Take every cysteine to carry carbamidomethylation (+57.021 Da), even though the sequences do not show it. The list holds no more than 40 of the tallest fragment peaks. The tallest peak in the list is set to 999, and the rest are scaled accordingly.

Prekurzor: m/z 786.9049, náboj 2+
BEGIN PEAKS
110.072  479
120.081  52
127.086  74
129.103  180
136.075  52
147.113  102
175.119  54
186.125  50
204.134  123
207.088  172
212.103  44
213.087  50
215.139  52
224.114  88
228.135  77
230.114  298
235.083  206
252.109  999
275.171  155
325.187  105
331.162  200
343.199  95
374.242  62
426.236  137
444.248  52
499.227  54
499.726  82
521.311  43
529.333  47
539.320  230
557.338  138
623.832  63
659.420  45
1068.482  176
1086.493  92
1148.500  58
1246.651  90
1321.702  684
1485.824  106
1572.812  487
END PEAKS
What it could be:
1. HNPDSYTVTALVAGK (confidence 0.99)
Formula: C69H109N19O23
Theoretical neutral mass: 1571.7944 Da
Mass error: +0.6 ppm
Share of listed intensity explained: 66%
Cleavages seen: 7 of 14
Source protein: 1-deoxy-D-xylulose 5-phosphate reductoisomerase (ispC, A0A7H8U8R1)
Protein positions: 23-37
Species: Enterobacter cloacae
Measured neutral mass: 1571.795 Da
Peak labels: immonium H 110.07, y1-H2O 129.10, immonium Y 136.08, y1 147.11, y2-H2O 186.13, y2 204.13, int. NP 212.10, int. PD 213.09, a2 224.11, int. VAG 228.14, b2-NH3 235.08, b2 252.11, y3 275.17, y4 374.24, b9-H2O++ 499.23, y7 659.42, b10-H2O 1068.48, b10 1086.49, y13 1321.70, prec 1572.81

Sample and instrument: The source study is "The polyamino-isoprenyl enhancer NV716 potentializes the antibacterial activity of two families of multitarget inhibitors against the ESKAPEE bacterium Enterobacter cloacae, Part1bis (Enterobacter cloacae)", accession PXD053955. The analysed material came from Enterobacter cloacae. Recorded for this sample: strain: ATCC 23355; material: cell lysate; extract: streptavidin enrichment of click-labelled proteins. Cleaved with trypsin. The instrument in this experiment was Q Exactive Plus. Peaks come from MaxQuant's processed lists, in which most multiply charged fragments are given as 1+.